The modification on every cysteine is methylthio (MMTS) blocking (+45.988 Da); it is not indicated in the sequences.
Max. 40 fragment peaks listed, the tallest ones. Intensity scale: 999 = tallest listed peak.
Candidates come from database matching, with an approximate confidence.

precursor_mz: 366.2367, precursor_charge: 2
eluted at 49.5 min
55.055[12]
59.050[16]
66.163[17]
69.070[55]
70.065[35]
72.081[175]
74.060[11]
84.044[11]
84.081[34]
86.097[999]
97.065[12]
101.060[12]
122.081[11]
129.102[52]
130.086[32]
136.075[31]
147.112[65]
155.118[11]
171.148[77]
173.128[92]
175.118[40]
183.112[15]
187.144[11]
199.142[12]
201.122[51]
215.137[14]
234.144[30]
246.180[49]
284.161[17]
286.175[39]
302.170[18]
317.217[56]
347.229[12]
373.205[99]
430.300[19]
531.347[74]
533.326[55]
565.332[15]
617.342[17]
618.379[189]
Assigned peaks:
- 147.112: y1 +K
- 246.180: y2 +V
- 317.217: y3 +A
- 430.300: y4 +L
- 531.347: y5 +T
- 618.379: y6 +S
- 201.122: b2 +IS
- 302.170: b3 +T
- 129.102: y1-H2O
- 130.086: y1-NH3
- 183.112: b2-H2O
- 284.161: b3-H2O
- 173.128: a2
- 187.144: int(TL-CO)
- 215.137: int(TL)
- 286.175: int(TLA)
- 373.205: int(STLA)
- 72.081: imm. V
- 74.060: imm. T
- 84.081: imm. K-NH3
- 86.097: imm. L/I
Leading candidate: ISTLAVK
Reliability: high, 99%
Could also be: -
Molecular formula: C33H62N8O10; Mass error: -0.1 ppm; Share of listed intensity explained: 81%; Cleavages seen: 6 of 6; Source protein: Cytochrome b-c1 complex subunit 2, mitochondrial (QCR2, P07257); Location: 28-34; Protein's organism: Saccharomyces cerevisiae; Measured neutral mass: 730.459 Da; Order not fixed by the main ion series: none

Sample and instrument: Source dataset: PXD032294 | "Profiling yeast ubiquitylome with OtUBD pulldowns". Derived from Saccharomyces cerevisiae. Sample conditions: material: whole cell lysate, affinity pulldown eluate; medium: YPD; time: mid-exponential phase. enzyme=trypsin. The data come from Q Exactive.